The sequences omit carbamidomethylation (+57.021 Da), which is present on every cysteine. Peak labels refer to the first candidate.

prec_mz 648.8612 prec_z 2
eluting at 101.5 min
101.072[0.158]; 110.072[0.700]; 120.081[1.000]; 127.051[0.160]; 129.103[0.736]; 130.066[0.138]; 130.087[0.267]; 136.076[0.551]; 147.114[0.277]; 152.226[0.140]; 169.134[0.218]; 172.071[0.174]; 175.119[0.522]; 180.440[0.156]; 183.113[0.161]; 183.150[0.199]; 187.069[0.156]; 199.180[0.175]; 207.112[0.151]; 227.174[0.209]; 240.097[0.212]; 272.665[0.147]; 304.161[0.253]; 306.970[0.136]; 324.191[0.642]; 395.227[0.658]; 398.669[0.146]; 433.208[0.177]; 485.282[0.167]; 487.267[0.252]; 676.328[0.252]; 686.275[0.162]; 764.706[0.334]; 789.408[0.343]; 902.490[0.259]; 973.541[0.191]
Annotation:
175.119 → y1+
304.161 → y2+
433.208 → y3+
676.328 → y5+
789.408 → y6+
902.490 → y7+
973.541 → y8+
487.267 → y8++
324.191 → b3+
395.227 → b4+
207.112 → b2-H2O+
101.072 → Q immonium
Match: [Gln->pyro-Glu]-QLVALLKDEER
Match probability: 0.99
Modified residues: cyclisation to pyroglutamate on the N-terminus
Elemental formula: C57H97N15O19
Precursor mass error: -0.5 ppm
Matched intensity: 36%
Backbone bonds with an ion: 7 of 10
Observed mass: 1295.708 Da

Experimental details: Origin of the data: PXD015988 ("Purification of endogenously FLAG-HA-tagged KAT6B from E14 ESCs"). The analysed material came from Mus musculus. Sample conditions: strain: E14 embryonic stem cells; material: nuclear extract; genotype: endogenous N-terminal FLAG-HA-tagged Kat6b; treatment: FLAG affinity purification, bait KAT6B; extract: anti-FLAG pull-down eluate, in-gel trypsin digest. Digested with trypsin. Which instrument and fragmentation? Orbitrap Fusion Lumos and HCD.